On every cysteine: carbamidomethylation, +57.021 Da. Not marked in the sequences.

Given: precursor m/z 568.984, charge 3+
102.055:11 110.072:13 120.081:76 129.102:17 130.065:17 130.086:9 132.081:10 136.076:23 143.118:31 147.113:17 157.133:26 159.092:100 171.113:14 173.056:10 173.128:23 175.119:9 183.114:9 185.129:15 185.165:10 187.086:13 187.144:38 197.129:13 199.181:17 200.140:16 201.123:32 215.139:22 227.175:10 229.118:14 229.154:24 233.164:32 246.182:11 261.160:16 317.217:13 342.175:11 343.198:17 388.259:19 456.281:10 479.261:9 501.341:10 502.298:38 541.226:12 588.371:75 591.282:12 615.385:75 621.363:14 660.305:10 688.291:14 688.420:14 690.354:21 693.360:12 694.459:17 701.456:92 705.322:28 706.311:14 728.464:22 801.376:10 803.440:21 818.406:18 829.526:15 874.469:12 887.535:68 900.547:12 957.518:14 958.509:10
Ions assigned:
y1+ +K: 147.113
y2+ +V: 246.182
y3+ +A: 317.217
y4+ +A: 388.259
y5+ +L: 501.341
y6+ +S: 588.371
y7+ +I: 701.456
y8+ +W: 887.535
b2+ +IF: 261.160
b5+ +N[Deamidated]TN: 591.282
b6+ +N: 705.322
b7+ +L: 818.406
y1-H2O+: 129.102
y1-NH3+: 130.086
y2-NH3+: 229.154
b6-NH3+: 688.291
b7-NH3+: 801.376
a2+: 233.164
internal AV-CO: 143.118
internal LA-CO: 157.133
internal AV: 171.113
internal IS-CO: 173.128
internal IS-H2O: 183.114
internal LA: 185.129
internal IS: 201.123
internal NNL: 342.175
internal SLAA: 343.198
imm. F: 120.081
imm. W: 159.092
Candidates:
1. IFN[Deamidated]TNNLWISLAAVK (0.50)
2. IFNTN[Deamidated]NLWISLAAVK (0.40)
3. IFNTNN[Deamidated]LWISLAAVK (0.05)
These differ only in where the modification sits.
Neutral mass: 1703.930 Da

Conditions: The material is from Homo sapiens. FFPE tissue protein extraction, FASP digestion, SAX fractionation into 6 fractions, super-SILAC heavy-labelled spike-in standard; LC-MS/MS on Q Exactive. Sample conditions: material: prostate tissue, FFPE radical prostatectomy; extract: whole cell protein extract, FASP digest; method: super-SILAC spike-in, SAX fractionation, Q Exactive. The peptides come from proteins digested with trypsin. Ions fragmented via HCD.